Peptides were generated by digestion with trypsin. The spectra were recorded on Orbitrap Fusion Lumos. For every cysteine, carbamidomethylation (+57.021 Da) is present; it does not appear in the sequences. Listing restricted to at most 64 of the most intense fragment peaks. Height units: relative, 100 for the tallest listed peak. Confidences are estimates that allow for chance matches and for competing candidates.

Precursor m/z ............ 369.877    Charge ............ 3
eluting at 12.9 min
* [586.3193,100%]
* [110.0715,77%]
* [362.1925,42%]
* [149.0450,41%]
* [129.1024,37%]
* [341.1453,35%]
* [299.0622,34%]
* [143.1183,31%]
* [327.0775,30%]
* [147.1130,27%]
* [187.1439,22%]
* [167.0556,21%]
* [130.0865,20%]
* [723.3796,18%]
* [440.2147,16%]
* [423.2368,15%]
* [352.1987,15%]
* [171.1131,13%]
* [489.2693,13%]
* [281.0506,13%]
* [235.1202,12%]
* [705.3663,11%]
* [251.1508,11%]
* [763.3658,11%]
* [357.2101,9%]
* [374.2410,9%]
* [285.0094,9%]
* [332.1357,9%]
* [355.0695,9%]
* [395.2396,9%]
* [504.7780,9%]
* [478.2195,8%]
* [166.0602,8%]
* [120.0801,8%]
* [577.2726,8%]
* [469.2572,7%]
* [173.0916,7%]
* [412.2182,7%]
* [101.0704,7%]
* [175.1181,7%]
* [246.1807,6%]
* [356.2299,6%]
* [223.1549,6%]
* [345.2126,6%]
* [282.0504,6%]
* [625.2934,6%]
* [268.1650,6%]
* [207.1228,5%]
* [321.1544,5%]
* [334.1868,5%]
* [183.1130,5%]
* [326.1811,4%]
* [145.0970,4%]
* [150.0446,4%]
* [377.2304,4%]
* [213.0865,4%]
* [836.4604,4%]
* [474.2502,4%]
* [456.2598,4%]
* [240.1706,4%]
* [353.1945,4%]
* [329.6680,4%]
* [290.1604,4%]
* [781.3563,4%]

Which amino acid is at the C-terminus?
Lysine (K).

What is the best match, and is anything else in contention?
VATIHPDQVK
Reliability: confident

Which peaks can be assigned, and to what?
mz,ion
586.32,y5
110.07,H immonium
362.19,y6²⁺
129.10,y1-H2O
341.15,internal-PDQ
143.12,a2
147.11,y1
130.09,y1-NH3
723.38,y6
440.21,internal-PDQV
423.24,internal-ATIH
352.20,internal-TIH
171.11,b2
489.27,y4
235.12,internal-HP
705.37,y6-H2O
251.15,internal-IH
357.21,y3-NH3
374.24,y3
504.78,y9²⁺
469.26,y8²⁺
173.09,internal-AT
101.07,Q immonium
246.18,y2
356.23,y3-H2O
223.15,internal-IH-CO
207.12,internal-HP-CO
334.19,internal-TIH-H2O
145.10,internal-AT-CO
213.09,internal-PD
836.46,y7

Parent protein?
MSHA biogenesis protein MshK (VC_0401, H9L4T2), residues 77 to 86.

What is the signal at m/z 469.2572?
m/z 469.2572 is assigned as y8²⁺, that is, the last 8 residues (TIHPDQVK), charge 2+.

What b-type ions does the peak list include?
b2.